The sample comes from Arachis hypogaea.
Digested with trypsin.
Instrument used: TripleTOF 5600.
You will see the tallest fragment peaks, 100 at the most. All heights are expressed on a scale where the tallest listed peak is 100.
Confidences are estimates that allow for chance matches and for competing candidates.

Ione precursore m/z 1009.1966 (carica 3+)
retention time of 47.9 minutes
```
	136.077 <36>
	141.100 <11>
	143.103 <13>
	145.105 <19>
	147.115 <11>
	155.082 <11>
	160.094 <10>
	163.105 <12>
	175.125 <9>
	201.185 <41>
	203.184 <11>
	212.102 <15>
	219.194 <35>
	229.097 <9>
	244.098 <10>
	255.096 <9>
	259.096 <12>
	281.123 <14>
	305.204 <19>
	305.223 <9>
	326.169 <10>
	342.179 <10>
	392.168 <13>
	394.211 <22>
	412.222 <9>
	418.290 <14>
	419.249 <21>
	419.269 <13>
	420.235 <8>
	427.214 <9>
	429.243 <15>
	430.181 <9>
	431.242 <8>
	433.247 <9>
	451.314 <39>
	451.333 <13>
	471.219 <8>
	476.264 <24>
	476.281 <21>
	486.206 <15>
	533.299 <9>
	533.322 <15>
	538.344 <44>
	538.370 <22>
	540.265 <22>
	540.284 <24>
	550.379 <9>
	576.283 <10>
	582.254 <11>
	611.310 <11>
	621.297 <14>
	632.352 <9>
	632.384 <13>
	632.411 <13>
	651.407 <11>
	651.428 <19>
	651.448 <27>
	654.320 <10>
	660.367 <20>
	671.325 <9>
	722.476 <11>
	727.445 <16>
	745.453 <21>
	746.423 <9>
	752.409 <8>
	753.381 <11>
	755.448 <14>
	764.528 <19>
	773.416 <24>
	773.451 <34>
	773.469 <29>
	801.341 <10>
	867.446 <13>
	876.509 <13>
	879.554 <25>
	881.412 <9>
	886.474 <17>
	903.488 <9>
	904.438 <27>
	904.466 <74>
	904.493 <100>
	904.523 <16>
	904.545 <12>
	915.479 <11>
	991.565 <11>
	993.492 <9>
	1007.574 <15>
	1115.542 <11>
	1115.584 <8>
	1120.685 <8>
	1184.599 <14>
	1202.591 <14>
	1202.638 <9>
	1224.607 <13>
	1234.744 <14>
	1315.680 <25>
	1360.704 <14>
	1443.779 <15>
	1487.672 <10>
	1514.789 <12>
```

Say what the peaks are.
451.314: y1 | 538.344: y2 | 651.428: y3 | 764.528: y4 | 879.554: y5 | 1007.574: y6 | 1120.685: y7 | 1234.744: y8 | 419.249: b1 | 476.281: b2 | 660.367: b4 | 773.451: b5 | 904.493: b6 | 1115.584: b9 | 1202.591: b10 | 1315.680: b11 | 1443.779: b12 | 1514.789: b13 | 903.488: y13-H2O++ | 755.448: b5-H2O | 886.474: b6-H2O | 1184.599: b10-H2O | 745.453: a5 | 212.102: int(PGG) | 342.179: int(LMP) | 412.222: int(PGGSL) | 471.219: int(NIQD) | 540.284: int(PGGSLQ) | 136.077: Y immonium

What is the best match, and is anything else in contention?
[iTRAQ8plex]-NGPSLMPGGSLQAYNNIQDILSK[iTRAQ8plex]
Probability correct: 0.99